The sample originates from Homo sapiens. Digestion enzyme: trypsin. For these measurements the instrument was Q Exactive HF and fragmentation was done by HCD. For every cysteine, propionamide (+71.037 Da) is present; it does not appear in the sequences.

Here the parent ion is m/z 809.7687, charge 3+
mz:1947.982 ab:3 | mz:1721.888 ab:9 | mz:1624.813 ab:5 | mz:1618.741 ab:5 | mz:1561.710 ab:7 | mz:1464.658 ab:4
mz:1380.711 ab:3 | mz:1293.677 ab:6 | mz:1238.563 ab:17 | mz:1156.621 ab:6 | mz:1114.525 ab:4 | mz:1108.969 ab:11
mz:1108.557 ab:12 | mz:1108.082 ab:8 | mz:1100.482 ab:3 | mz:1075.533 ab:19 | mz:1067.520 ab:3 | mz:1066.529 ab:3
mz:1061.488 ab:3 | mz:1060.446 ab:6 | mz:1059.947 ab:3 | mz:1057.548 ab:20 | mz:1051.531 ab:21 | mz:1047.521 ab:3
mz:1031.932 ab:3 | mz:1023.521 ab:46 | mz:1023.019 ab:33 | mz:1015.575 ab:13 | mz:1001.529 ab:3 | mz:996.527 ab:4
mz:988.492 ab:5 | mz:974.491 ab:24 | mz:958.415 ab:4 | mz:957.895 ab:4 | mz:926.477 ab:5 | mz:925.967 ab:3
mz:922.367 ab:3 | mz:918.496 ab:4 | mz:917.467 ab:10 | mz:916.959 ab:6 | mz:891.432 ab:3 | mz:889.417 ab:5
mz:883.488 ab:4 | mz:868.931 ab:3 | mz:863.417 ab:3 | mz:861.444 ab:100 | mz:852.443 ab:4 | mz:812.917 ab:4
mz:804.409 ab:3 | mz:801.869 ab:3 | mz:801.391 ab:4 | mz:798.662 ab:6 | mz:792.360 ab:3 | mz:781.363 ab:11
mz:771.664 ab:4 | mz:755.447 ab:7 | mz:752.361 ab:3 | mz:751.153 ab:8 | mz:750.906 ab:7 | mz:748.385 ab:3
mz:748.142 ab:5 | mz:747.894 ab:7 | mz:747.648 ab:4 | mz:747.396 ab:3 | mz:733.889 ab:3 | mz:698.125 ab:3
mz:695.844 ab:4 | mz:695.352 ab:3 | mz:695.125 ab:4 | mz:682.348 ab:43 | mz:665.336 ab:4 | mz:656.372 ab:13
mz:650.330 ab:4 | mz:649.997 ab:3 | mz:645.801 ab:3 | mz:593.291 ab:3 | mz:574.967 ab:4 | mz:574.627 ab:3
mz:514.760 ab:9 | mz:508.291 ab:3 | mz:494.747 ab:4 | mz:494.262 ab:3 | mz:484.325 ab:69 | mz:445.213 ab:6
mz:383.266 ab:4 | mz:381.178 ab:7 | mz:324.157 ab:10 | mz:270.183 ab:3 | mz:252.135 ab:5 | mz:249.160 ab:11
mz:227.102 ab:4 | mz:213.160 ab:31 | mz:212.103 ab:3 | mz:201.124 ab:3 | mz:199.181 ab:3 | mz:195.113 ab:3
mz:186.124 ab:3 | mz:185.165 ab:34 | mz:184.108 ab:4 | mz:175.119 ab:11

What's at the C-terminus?
The residue is arginine (R).

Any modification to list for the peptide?
No, there is none to report.

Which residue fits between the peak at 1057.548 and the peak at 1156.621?
The gap equals 99.073 and corresponds to valine (V), which has a residue mass of 99.068.

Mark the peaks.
[(175.12, "y1 +R"), (484.33, "y4 +PVL"), (656.37, "y6 +GD"), (755.45, "y7 +V"), (1057.55, "y9 +CQ"), (1156.62, "y10 +V"), (1293.68, "y11 +H"), (1380.71, "y12 +S"), (812.92, "y14++ +PF"), (1721.89, "y15 +P"), (861.44, "y15++"), (925.97, "y16++ +E"), (1947.98, "y17 +P"), (974.49, "y17++"), (1023.02, "y18++ +P"), (1051.53, "y19++ +G"), (1108.08, "y20++ +L"), (213.16, "b2 +LV"), (383.27, "b4 +LG"), (682.35, "y12-NH3++"), (804.41, "y14-NH3++"), (852.44, "y15-H2O++"), (916.96, "y16-H2O++"), (185.17, "a2"), (195.11, "internal PP"), (227.10, "internal PE"), (252.14, "internal GPP"), (270.18, "internal VLG"), (324.16, "internal PPE"), (381.18, "internal GPPE"), (665.34, "internal PPEPPF"), (917.47, "y16-H2O++ iso1"), (926.48, "y16++ iso1"), (1023.52, "y18++ iso1")]

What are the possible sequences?
LVLGPPEPPFSHVCQVGDPVLR
Assignment confidence: confident